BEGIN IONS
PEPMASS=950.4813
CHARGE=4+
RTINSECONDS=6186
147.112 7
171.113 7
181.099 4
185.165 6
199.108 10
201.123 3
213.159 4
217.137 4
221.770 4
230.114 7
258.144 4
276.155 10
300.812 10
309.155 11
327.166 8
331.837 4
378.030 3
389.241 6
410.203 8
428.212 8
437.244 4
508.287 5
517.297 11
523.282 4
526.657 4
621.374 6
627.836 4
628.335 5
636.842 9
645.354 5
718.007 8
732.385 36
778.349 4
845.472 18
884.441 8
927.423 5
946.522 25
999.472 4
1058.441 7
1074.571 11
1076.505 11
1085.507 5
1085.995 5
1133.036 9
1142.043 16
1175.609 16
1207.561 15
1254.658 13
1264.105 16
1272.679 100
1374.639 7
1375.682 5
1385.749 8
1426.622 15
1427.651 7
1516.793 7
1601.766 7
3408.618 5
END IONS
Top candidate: VISHAISEH[Carbamidomethyl]VEDAGVHSGDATLMLPTQTISQGAIEK
Match confidence: 50%
Lower-ranked matches: VISHAISEHVEDAGVH[Carbamidomethyl]SGDATLMLPTQTISQGAIEK (10%); VISHAISE[Carbamidomethyl]HVEDAGVHSGDATLMLPTQTISQGAIEK (5%); VISHAISEHVE[Carbamidomethyl]DAGVHSGDATLMLPTQTISQGAIEK (5%)
Peak identities under the best match:
147.112: y1
171.113: int(PT-CO)
185.165: a2
199.108: int(PT)
201.123: int(IS)
213.159: b2
230.114: int(TQ)
258.144: y2-H2O
276.155: y2
309.155: int(PTQ-H2O)
327.166: int(PTQ)
389.241: y3
428.212: int(PTQT)
437.244: b4
508.287: b5
517.297: y5
621.374: b6
627.836: y12-H2O²⁺
628.335: y6-NH3
636.842: y12²⁺
645.354: y6
732.385: y7
845.472: y8
946.522: y9
999.472: b19²⁺
1074.571: y10
1076.505: b21-H2O²⁺
1085.507: b21²⁺
1133.036: b22-H2O²⁺
1142.043: b22²⁺
1175.609: y11
1207.561: b23²⁺
1254.658: y12-H2O
1264.105: b24²⁺
1272.679: y12
1374.639: b12
1375.682: y27-H2O²⁺
1385.749: y13
1516.793: y14
1601.766: b15

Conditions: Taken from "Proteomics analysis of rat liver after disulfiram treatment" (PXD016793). Organism of origin: Rattus norvegicus. Sample conditions: strain: Sprague-Dawley; material: liver; treatment: none (standard diet alone); dose: 0 mg/kg body weight; medium: standard diet; time: 12 weeks. Protease used: trypsin. Acquisition details: instrument Q Exactive, fragmentation HCD.